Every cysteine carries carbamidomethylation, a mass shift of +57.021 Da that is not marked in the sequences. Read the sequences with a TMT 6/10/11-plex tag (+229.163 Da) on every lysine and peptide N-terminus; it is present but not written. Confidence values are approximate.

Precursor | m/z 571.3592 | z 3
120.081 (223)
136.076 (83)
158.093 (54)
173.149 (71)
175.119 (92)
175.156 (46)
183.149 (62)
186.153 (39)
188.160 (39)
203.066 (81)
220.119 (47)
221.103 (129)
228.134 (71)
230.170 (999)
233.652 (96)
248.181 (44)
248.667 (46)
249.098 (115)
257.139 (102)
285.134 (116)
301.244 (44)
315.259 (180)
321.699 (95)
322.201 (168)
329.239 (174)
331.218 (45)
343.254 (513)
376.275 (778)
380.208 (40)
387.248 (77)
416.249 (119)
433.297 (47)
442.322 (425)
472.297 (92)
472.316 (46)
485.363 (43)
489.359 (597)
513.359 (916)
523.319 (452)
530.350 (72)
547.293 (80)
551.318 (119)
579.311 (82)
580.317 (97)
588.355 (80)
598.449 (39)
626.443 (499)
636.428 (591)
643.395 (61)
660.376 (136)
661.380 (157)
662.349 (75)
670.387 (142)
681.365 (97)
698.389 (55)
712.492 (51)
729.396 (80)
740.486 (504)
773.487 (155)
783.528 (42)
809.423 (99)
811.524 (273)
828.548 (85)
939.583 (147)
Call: IVALNAQHFLK
Assignment confidence: 0.99
Molecular formula: C75[13C]8H136N18[15N]2O18; Monoisotopic mass: 1711.0551 Da; Precursor mass error: +0.4 ppm; Explained intensity: 65%; Bonds covered: 10 of 10; Order taken from the database: none
Fragment annotation: 120.081 = F immonium | 228.134 = internal LN | 230.170 = tag ion | 257.139 = internal HF-CO | 285.134 = internal HF | 315.259 = a1 | 343.254 = b1 | 376.275 = y1 | 387.248 = y4^2 | 442.322 = b2 | 485.363 = a3 | 489.359 = y2 | 513.359 = b3 | 598.449 = a4 | 626.443 = b4 | 636.428 = y3 | 712.492 = a5 | 740.486 = b5 | 773.487 = y4 | 783.528 = a6 | 811.524 = b6 | 939.583 = b7

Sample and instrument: Digestion protease: trypsin. Instrument of acquisition: Q Exactive HF. The peak lists were processed by MaxQuant, which moves fragments of known charge to their 1+ m/z.